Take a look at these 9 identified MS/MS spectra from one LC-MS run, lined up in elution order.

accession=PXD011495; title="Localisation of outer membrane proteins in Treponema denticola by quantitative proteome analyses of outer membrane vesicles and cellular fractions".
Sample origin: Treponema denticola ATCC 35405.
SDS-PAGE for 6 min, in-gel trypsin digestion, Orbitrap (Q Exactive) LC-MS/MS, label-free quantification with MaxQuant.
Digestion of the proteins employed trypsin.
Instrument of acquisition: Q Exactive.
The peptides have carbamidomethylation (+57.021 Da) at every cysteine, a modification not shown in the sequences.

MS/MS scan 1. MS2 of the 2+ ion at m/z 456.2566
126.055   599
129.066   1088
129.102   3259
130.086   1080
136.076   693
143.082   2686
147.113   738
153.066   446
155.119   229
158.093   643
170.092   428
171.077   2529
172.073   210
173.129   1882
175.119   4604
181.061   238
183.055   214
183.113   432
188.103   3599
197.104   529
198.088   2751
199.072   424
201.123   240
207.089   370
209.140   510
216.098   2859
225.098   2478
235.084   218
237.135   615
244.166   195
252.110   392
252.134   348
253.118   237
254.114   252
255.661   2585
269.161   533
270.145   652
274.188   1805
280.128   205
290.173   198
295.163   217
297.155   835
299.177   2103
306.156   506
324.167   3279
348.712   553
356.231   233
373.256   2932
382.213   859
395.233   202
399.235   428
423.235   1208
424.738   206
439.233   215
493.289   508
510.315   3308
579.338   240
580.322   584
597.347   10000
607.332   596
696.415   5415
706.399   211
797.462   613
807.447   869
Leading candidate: NTVSHVVR (confidence 99%)
Modified residues: none; Calculated mass: 910.4985 Da; Precursor mass error: +0.2 ppm; Share of listed intensity explained: 74%; From protein: SanA protein, putative (TDE_2333, Q73K87)
Fragment annotation: y1+ (175.12) | y2+ (274.19) | y3+ (373.26) | y4+ (510.32) | y4++ (255.66) | y5+ (597.35) | y5++ (299.18) | y6+ (696.42) | y6++ (348.71) | y7+ (797.46) | y7++ (399.24) | b2+ (216.10) | y1-NH3+ (158.09) | y3-NH3+ (356.23) | y4-NH3+ (493.29) | y5-H2O+ (579.34) | y5-NH3+ (580.32) | y5-H2O++ (290.17) | b2-H2O+ (198.09) | b2-NH3+ (199.07) | b3-H2O+ (297.16) | a2+ (188.10) | TV-CO internal (173.13) | TV-H2O internal (183.11) | SH-CO internal (197.10) | TV internal (201.12) | SH-H2O internal (207.09) | HV-CO internal (209.14) | SH internal (225.10) | HV internal (237.14) | VSH-H2O internal (306.16) | VSH internal (324.17) | VSHV internal (423.24)

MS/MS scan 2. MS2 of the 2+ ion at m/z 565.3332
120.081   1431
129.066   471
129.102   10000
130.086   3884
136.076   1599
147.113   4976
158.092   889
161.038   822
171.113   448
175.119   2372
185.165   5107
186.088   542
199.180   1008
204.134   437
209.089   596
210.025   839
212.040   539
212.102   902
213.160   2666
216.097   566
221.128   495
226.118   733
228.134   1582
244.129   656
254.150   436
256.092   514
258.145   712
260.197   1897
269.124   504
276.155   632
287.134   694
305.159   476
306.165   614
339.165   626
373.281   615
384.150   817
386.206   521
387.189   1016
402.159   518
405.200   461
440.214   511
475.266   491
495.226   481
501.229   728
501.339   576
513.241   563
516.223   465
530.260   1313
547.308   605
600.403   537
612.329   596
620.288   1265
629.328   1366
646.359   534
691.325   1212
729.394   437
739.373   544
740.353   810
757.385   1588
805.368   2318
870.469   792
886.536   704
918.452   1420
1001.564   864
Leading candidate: KDGTQVQILK (confidence 99%)
Modified residues: none; Calculated mass: 1128.6503 Da; Precursor mass error: +1.4 ppm; Share of listed intensity explained: 46%; From protein: Aminopeptidase (TDE_2337, Q73K83)
Fragment annotation: y1+ (147.11) | y2+ (260.20) | y3+ (373.28) | y4+ (501.34) | y5+ (600.40) | y8+ (886.54) | y9+ (1001.56) | b2+ (244.13) | b5+ (530.26) | b6+ (629.33) | b7+ (757.39) | b8+ (870.47) | y1-H2O+ (129.10) | y1-NH3+ (130.09) | b2-H2O+ (226.12) | b7-H2O+ (739.37) | b7-NH3+ (740.35) | a7+ (729.39) | GTQ-H2O internal (269.12) | GTQ internal (287.13) | GTQV internal (386.21) | DGTQ internal (402.16)
Further peaks fit a co-eluting peptide: VLINASQEEK (2+), giving b2+ (213.16) | y2+ (276.16) | y3+ (405.20) | y5+ (620.29) | y6+ (691.33) | y7+ (805.37) | y8+ (918.45)

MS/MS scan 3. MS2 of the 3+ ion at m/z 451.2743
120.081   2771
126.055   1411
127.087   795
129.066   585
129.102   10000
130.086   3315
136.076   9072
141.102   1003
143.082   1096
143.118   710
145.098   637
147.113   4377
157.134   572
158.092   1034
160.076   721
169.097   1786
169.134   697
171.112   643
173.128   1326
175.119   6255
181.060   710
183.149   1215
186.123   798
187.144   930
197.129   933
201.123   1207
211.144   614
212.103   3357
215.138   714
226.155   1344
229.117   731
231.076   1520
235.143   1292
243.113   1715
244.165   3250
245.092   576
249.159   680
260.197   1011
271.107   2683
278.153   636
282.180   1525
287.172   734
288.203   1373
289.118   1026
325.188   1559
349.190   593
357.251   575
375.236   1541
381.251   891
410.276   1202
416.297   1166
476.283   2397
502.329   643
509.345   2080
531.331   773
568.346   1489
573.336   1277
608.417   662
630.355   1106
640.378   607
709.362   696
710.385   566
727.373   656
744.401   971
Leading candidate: KPAIVVNGPTSLR (confidence 99%)
Modified residues: none; Calculated mass: 1350.7983 Da; Precursor mass error: +2.0 ppm; Share of listed intensity explained: 26%; From protein: Phosphohexose mutase family protein (TDE_0864, Q73PD5)
Fragment annotation: y1+ (175.12) | y2+ (288.20) | y3+ (375.24) | y4+ (476.28) | y5+ (573.34) | y5++ (287.17) | y6+ (630.36) | y7+ (744.40) | b2+ (226.16) | b4+ (410.28) | b5+ (509.35) | b6+ (608.42) | y1-NH3+ (158.09) | y7-NH3+ (727.37) | b4-NH3++ (197.13) | PAI internal (282.18) | PAIV internal (381.25)

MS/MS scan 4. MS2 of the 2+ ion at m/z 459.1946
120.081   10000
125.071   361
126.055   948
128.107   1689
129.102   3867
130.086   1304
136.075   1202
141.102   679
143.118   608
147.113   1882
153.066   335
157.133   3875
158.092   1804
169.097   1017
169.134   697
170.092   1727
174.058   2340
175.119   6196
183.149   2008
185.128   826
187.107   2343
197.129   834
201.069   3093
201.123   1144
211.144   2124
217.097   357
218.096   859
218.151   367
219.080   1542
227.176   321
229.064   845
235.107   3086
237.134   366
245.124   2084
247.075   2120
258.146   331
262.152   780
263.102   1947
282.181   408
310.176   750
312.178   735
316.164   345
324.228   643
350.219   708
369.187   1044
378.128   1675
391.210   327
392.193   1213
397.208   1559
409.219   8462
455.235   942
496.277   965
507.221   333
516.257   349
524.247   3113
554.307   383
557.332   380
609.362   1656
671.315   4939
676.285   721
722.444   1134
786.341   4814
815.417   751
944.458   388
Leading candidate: MDFDFSR (confidence 99%)
Modified residues: none; Calculated mass: 916.3749 Da; Precursor mass error: -0.3 ppm; Share of listed intensity explained: 52%; From protein: AAA-ATPase-like domain-containing protein (TDE_0406, Q73QN7)
Fragment annotation: y1+ (175.12) | y2+ (262.15) | y3+ (409.22) | y4+ (524.25) | y5+ (671.32) | y6+ (786.34) | b2+ (247.08) | y1-NH3+ (158.09) | y2-NH3+ (245.12) | y3-H2O+ (391.21) | y3-NH3+ (392.19) | y4-NH3+ (507.22) | b2-H2O+ (229.06) | a2+ (219.08) | FS-H2O internal (217.10) | FS internal (235.11) | DF internal (263.10) | DFD internal (378.13) | imm. F (120.08)

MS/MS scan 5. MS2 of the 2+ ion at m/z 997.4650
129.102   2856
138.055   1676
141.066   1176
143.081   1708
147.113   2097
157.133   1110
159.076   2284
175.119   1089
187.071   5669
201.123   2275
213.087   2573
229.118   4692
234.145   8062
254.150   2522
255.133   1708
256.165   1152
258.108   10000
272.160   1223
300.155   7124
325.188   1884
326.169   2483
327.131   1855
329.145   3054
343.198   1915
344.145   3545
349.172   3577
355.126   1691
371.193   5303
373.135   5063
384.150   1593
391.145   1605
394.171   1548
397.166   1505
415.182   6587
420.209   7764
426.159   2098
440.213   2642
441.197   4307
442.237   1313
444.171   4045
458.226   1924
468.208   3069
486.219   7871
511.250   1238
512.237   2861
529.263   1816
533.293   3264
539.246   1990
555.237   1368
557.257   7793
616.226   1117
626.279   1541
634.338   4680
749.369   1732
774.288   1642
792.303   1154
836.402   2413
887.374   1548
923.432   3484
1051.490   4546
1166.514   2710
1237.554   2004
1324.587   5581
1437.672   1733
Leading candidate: ADLDAAISADGASSDTIADSK (confidence 99%)
Modified residues: none; Calculated mass: 1992.9124 Da; Precursor mass error: +1.5 ppm; Share of listed intensity explained: 70%; From protein: Protein translocase subunit SecD (secD, Q73PW4)
Fragment annotation: y1+ (147.11) | y2+ (234.15) | y3+ (349.17) | y4+ (420.21) | y5+ (533.29) | y6+ (634.34) | y7+ (749.37) | y8+ (836.40) | y9+ (923.43) | y11+ (1051.49) | y12+ (1166.51) | y13+ (1237.55) | y14+ (1324.59) | y15+ (1437.67) | b2+ (187.07) | b3+ (300.16) | b4+ (415.18) | b5+ (486.22) | b6+ (557.26) | y1-H2O+ (129.10) | b5-H2O+ (468.21) | b6-H2O+ (539.25) | a2+ (159.08) | a3+ (272.16) | a5+ (458.23) | a6+ (529.26) | AA internal (143.08) | IS internal (201.12) | DL internal (229.12) | AAI internal (256.17) | DAA internal (258.11) | AAIS internal (343.20) | DLD internal (344.15) | LDAA internal (371.19) | SSDT internal (391.15)

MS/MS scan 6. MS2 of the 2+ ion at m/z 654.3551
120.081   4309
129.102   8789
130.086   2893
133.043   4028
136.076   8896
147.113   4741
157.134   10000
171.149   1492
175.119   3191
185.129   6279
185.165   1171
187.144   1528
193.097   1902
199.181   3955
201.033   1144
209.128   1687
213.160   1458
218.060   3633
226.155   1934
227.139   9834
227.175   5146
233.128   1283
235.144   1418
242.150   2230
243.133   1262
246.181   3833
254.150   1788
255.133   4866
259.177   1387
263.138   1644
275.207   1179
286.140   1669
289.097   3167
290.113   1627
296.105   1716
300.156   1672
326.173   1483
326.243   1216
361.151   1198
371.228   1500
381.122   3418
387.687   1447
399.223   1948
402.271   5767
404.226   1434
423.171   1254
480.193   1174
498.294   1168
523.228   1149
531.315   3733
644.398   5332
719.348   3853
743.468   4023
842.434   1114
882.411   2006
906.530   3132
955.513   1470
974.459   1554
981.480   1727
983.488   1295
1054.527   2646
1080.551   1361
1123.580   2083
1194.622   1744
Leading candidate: IAGCYVLEGVVK (confidence 99%)
Modified residues: only the fixed ones; Calculated mass: 1306.6955 Da; Precursor mass error: +0.1 ppm; Share of listed intensity explained: 51%; From protein: Translation initiation factor IF-2 (infB, Q73NP6)
Fragment annotation: y1+ (147.11) | y2+ (246.18) | y4+ (402.27) | y5+ (531.32) | y6+ (644.40) | y7+ (743.47) | y8+ (906.53) | y10+ (1123.58) | y11+ (1194.62) | b2+ (185.13) | b3+ (242.15) | y1-H2O+ (129.10) | y1-NH3+ (130.09) | a2+ (157.13) | EGV internal (286.14) | AGC internal (289.10) | LEG internal (300.16) | GCY internal (381.12) | VLEG internal (399.22) | CYV internal (423.17) | GCYV internal (480.19) | imm. C(cam) (133.04) | imm. Y (136.08)

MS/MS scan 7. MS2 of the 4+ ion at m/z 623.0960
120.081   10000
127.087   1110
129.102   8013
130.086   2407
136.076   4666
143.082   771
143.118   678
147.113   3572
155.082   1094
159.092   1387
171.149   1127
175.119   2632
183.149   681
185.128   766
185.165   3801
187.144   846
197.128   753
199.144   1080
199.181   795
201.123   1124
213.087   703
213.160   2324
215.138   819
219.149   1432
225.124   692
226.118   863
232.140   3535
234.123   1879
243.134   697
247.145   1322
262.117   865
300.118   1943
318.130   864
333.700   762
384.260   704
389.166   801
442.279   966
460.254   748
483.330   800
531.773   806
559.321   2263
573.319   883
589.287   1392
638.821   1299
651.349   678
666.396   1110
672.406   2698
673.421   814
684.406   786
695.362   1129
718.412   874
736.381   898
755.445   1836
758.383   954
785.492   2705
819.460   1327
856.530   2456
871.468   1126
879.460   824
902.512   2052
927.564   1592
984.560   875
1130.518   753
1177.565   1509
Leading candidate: KALAVNSAFVVLVDNETSKENIK (confidence 99%)
Modified residues: none; Calculated mass: 2488.3537 Da; Precursor mass error: +0.5 ppm; Share of listed intensity explained: 43%; From protein: UPF0033 domain-containing protein (TDE_2466, Q73JR8)
Fragment annotation: y1+ (147.11) | y6+ (718.41) | y7+ (819.46) | y9++ (531.77) | y10+ (1177.57) | y10++ (589.29) | y11++ (638.82) | y12++ (695.36) | b4+ (384.26) | b5+ (483.33) | b7+ (684.41) | b8+ (755.45) | b9+ (902.51) | y1-H2O+ (129.10) | y1-NH3+ (130.09) | y13-NH3++ (736.38) | b7-H2O+ (666.40) | b7-H2O++ (333.70) | b10-NH3+ (984.56) | ETS-H2O internal (300.12) | ETS internal (318.13) | imm. F (120.08)

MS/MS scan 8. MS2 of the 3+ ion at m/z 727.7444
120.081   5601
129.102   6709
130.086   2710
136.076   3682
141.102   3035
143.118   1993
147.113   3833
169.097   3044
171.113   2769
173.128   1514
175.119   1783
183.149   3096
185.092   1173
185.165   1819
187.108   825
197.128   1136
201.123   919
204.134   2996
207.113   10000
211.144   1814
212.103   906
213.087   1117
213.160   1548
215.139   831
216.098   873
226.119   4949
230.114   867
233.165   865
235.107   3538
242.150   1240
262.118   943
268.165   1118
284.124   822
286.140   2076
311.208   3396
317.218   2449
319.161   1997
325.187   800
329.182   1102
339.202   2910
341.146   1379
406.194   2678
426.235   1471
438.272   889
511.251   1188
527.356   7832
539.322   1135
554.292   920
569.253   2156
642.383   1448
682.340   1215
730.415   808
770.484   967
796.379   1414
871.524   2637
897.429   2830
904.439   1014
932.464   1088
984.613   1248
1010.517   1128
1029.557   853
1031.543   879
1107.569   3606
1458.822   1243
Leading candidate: IGDPAGIVSGTTQITKDPIGLK (confidence 99%)
Modified residues: none; Calculated mass: 2180.2052 Da; Precursor mass error: +2.8 ppm; Share of listed intensity explained: 38%; From protein: Citrate lyase alpha chain (citF, Q73M78)
Fragment annotation: y1+ (147.11) | y3+ (317.22) | y5+ (527.36) | y6+ (642.38) | y7+ (770.48) | y8+ (871.52) | y9+ (984.61) | y14+ (1458.82) | b2+ (171.11) | b3+ (286.14) | b6+ (511.25) | y1-H2O+ (129.10) | y1-NH3+ (130.09) | a2+ (143.12) | PAG internal (226.12) | AGI internal (242.15) | PIG internal (268.17) | DPA internal (284.12) | PAGI internal (339.20) | GDPA internal (341.15) | PAGIV internal (438.27)

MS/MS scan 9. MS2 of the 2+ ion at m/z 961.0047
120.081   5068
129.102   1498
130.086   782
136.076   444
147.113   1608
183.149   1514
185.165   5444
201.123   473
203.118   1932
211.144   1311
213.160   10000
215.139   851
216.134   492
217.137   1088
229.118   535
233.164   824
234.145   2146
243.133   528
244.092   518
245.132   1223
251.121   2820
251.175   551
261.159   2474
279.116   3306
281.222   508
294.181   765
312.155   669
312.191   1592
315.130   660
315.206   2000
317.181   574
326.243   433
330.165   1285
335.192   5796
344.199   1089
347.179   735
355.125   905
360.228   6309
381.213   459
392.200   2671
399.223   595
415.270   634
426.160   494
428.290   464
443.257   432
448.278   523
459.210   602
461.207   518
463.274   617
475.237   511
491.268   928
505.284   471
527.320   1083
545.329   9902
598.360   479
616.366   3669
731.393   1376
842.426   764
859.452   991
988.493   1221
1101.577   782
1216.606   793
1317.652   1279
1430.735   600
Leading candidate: VLFMLTDLEQDAPITSK (confidence 99%)
Modified residues: none; Calculated mass: 1919.9914 Da; Precursor mass error: +1.8 ppm; Share of listed intensity explained: 89%; From protein: VWFA domain-containing protein (TDE_0841, Q73PF8)
Fragment annotation: y1+ (147.11) | y2+ (234.15) | y3+ (335.19) | y4+ (448.28) | y5+ (545.33) | y6+ (616.37) | y7+ (731.39) | y8+ (859.45) | y9+ (988.49) | y10+ (1101.58) | y11+ (1216.61) | y12+ (1317.65) | y13+ (1430.74) | b2+ (213.16) | b3+ (360.23) | b4+ (491.27) | y1-H2O+ (129.10) | y1-NH3+ (130.09) | y2-H2O+ (216.13) | y3-H2O+ (317.18) | y5-H2O+ (527.32) | y6-H2O+ (598.36) | y8-NH3+ (842.43) | a2+ (185.17) | a4+ (463.27) | PI-CO internal (183.15) | DL-CO internal (201.12) | PI internal (211.14) | LT internal (215.14) | ML-CO internal (217.14) | DL internal (229.12) | LF-CO internal (233.16) | LE internal (243.13) | QD internal (244.09) | ML internal (245.13) | FM-CO internal (251.12) | LF internal (261.16) | FM internal (279.12) | PIT-H2O internal (294.18) | LTD-H2O internal (312.16) | PIT internal (312.19) | QDA internal (315.13) | LTD internal (330.17) | LFM internal (392.20) | PITS internal (399.22) | TDLE internal (459.21) | MLTD internal (461.21) | LFML internal (505.28) | imm. F (120.08)